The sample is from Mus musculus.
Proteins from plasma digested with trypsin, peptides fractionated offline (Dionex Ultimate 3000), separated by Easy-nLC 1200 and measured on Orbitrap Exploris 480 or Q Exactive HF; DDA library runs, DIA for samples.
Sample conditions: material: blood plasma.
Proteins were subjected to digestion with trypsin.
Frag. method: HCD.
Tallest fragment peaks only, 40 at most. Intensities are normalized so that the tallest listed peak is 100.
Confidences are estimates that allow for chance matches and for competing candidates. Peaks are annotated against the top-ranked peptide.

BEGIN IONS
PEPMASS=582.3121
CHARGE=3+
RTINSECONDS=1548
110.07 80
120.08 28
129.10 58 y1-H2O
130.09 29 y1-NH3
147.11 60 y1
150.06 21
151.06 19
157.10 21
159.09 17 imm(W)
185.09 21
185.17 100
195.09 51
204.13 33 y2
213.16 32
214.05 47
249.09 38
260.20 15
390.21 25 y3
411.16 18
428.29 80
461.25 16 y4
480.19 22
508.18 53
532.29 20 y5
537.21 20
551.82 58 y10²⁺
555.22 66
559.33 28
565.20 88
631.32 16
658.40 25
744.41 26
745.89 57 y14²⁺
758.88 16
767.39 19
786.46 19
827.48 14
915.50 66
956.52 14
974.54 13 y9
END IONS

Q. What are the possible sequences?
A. [+42.0106]-VLSGEDKSNIKAAWGK
Certainty: very high
Competing matches: none found
Further peaks fit a co-eluting peptide: TM[+15.9949]EQVMPALK/2 at m/z 582.29, with 249.09 (b2); 260.20 (y2); 428.29 (y4); 559.33 (y5); 658.40 (y6); 786.46 (y7); 915.50 (y8)